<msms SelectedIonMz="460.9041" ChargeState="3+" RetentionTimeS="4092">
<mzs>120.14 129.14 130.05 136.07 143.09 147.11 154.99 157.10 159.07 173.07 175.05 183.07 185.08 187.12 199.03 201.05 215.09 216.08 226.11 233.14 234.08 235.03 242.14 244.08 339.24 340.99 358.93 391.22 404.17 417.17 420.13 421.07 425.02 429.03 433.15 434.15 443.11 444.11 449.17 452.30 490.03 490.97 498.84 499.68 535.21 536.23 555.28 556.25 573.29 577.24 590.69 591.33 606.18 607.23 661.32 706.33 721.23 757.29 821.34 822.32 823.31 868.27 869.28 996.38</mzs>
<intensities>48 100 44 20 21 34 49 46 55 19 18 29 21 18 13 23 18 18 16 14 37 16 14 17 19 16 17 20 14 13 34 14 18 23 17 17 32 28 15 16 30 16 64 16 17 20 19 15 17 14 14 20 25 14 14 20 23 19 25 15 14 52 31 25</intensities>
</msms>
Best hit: EAAIKFDWWSK, probability 99%
Calculated monoisotopic mass: 1379.6874 Da | Matched intensity: 36% | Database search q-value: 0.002 | Species: Exaiptasia diaphana | Measured neutral mass: 1379.690 Da | Order taken from the database: E1-A2
Assignments:
| m/z | ion |
|---|---|
| 498.84 | y7++ |
| 159.07 | immonium W |
| 868.27 | y6+ |
| 120.14 | immonium F |
| 234.08 | y2+ |
| 147.11 | y1+ |
| 420.13 | y3+ |
| 869.28 | y6+ isotope |
| 996.38 | y7+ |
| 606.18 | y4+ |
| 721.23 | y5+ |
| 201.05 | b2+ |
| 173.07 | a2+ |
| 555.28 | y8++ |
| 757.29 | b7-H2O+ |
| 216.08 | y2-H2O+ |
| 244.08 | a3+ |
| 590.69 | y9++ |

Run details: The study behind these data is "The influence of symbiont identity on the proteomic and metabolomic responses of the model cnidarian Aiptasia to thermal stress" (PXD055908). Organism of origin: Exaiptasia diaphana. Digestion enzyme: trypsin. Which instrument and fragmentation? Orbitrap Fusion Lumos and HCD. Fragment masses are of low resolution, good to about 0.5 m/z.